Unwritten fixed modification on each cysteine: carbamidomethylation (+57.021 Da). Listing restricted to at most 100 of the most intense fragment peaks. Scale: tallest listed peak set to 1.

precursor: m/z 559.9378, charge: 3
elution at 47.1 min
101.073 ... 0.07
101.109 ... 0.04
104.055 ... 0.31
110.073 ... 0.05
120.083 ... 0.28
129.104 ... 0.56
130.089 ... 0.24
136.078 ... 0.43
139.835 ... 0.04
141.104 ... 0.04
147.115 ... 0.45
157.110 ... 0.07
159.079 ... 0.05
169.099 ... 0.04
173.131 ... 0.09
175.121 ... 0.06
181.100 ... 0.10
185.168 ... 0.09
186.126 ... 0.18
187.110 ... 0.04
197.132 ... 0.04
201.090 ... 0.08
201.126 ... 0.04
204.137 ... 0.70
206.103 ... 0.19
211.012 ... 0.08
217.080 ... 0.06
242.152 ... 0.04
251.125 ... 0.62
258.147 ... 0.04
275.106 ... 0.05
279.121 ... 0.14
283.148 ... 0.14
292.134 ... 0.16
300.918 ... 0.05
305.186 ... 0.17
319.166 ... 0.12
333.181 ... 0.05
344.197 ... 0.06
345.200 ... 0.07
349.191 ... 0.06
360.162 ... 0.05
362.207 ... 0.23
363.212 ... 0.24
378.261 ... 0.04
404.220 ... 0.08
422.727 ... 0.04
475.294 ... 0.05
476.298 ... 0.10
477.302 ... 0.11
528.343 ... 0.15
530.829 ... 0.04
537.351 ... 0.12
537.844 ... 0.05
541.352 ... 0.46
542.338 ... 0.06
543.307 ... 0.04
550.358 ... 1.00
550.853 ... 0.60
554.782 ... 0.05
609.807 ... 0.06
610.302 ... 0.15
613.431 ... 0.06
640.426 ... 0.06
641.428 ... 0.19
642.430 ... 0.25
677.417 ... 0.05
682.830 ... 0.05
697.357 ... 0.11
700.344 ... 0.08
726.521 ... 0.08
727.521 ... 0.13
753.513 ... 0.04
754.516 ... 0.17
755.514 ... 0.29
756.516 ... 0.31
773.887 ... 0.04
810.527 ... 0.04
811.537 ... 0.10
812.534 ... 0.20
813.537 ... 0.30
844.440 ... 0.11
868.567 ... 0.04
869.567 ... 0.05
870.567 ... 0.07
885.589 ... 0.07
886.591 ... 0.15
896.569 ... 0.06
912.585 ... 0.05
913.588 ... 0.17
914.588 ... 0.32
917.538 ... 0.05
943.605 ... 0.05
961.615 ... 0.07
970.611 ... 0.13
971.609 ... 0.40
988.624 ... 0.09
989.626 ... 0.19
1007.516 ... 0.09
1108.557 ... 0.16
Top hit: MFYQTYFHGVAGEK
Assignment confidence: very strong
Competing matches: none found
Theoretical neutral mass: 1676.7657 Da
Matched intensity: 28%
Bond coverage: 9 of 13
Protein's organism: Brochothrix thermosphacta
Peak labels: Imm-Q (101.073), Imm-K (101.109), Imm-M (104.055), Imm-H (110.073), Imm-F (120.083), y1-H2O (129.104), y1-NH3 (130.089), Imm-Y (136.078), y1 (147.115), a2 (251.125), y2-H2O (258.147), b2 (279.121), y3 (333.181), y7++ (349.191), y4 (404.220), y8++ (422.727), y10++ (554.782), y11-H2O++ (609.807), y11-NH3++ (610.302), y12++ (700.344), y13++ (773.887), y8 (844.440), y9 (1007.516), y10 (1108.557)

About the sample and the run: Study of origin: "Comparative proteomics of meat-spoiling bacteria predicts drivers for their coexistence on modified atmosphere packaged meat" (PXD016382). Conditions of this sample: material: bacterial cells; medium: meat simulation medium; time: exponential growth phase. The protease used was trypsin. MS2 spectra: HCD, acquired on Q Exactive HF-X.